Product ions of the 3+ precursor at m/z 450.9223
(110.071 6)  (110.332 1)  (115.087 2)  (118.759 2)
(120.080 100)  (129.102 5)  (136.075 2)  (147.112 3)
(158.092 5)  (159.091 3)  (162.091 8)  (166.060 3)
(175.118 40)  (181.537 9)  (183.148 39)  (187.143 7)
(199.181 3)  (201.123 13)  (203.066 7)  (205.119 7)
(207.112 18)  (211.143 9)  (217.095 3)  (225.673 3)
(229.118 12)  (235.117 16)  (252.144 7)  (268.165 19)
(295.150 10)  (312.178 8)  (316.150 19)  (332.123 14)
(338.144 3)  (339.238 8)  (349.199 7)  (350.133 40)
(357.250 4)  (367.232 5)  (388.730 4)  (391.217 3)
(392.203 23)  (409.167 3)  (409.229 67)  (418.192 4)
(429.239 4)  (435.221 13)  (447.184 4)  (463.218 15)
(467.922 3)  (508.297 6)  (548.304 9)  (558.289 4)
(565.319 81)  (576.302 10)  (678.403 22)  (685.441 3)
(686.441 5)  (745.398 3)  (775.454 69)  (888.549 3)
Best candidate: FSDLIPIGVPHR
Reliability: confident
Other possibilities: n/a
Mods: none
Formula: C63H99N17O16
Calculated mass: 1349.7456 Da
Error: -0.4 ppm
Species: Mus musculus
Residues whose order the peaks leave open: F1-D3
Annotation: 110.07 immonium H; 120.08 immonium F; 158.09 y1-NH3; 175.12 y1; 183.15 int IP-CO; 201.12 int DL-CO; 203.07 int SD; 205.12 y3^2; 207.11 a2; 211.14 int IP; 217.10 b2-H2O; 229.12 int DL; 235.12 int PH; 268.17 int PIG; 295.15 y2-NH3; 312.18 y2; 316.15 int SDL; 332.12 b3-H2O; 350.13 b3; 367.23 int PIGV; 391.22 y3-H2O; 392.20 y3-NH3; 409.23 y3; 435.22 a4; 463.22 b4; 508.30 y4; 548.30 a5; 558.29 b5-H2O; 565.32 y5; 576.30 b5; 678.40 y6; 775.45 y7

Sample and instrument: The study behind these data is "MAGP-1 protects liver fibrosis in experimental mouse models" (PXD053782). The material is from Mus musculus. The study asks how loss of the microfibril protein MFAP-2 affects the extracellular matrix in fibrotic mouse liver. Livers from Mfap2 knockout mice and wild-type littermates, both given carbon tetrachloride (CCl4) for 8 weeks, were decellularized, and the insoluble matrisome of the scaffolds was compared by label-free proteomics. Sample conditions: material: liver extracellular matrix scaffold; genotype: wild type (Mfap2+/+ littermate); treatment: carbon tetrachloride (CCl4) injection; time: 8 weeks of CCl4; extract: decellularized insoluble matrix, in-solution digest. The digest was prepared with trypsin. These are HCD spectra acquired on LTQ Orbitrap Elite.